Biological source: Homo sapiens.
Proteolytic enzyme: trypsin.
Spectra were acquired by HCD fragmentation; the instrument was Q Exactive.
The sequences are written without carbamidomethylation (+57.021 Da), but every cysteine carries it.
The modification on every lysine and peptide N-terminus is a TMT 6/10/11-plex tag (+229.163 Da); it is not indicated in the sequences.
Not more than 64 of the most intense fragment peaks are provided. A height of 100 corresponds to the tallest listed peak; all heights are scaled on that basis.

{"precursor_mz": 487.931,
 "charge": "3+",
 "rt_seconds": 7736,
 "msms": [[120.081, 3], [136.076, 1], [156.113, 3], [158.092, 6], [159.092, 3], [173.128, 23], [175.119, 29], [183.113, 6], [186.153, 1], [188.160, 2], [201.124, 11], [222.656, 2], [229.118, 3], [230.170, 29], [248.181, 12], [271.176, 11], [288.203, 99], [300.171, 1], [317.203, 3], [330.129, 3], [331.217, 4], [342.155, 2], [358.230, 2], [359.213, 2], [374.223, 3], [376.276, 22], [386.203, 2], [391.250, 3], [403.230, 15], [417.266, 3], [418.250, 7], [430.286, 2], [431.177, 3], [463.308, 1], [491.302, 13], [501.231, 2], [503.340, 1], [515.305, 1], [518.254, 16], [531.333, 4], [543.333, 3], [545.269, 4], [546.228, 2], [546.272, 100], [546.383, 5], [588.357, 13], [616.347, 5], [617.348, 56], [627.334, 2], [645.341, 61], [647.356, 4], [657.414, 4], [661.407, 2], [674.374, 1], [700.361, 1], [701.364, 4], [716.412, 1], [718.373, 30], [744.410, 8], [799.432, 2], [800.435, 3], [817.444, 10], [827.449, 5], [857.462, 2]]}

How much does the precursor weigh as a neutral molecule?
It comes to 1460.771 Da, via (m/z − 1.00728) × 3.

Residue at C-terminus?
R (arginine).

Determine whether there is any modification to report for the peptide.
No, none to report.

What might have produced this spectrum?
SGDGVVTVDDLR
Posterior probability: 0.99
Alternatives: none in contention

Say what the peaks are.
y(1)-17 (158.092) | VT-28 internal (173.128) | y(1) (175.119) | VT-18 internal (183.113) | VT internal (201.124) | DL internal (229.118) | tag ion (230.170) | y(2)-17 (271.176) | y(2) (288.203) | b(1) (317.203) | VDD internal (330.129) | b(2) (374.223) | y(3)-17 (386.203) | y(3) (403.230) | TVDD internal (431.177) | y(4)-17 (501.231) | y(4) (518.254) | b(4) (546.272) | a(5) (617.348) | b(5)-18 (627.334) | b(5) (645.341) | y(6)-18 (700.361) | a(6) (716.412) | y(6) (718.373) | b(6) (744.410) | y(7)-18 (799.432) | y(7) (817.444) | b(7)-18 (827.449)

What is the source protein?
Calcyphosin (CAPS, Q13938), residues 194 to 205.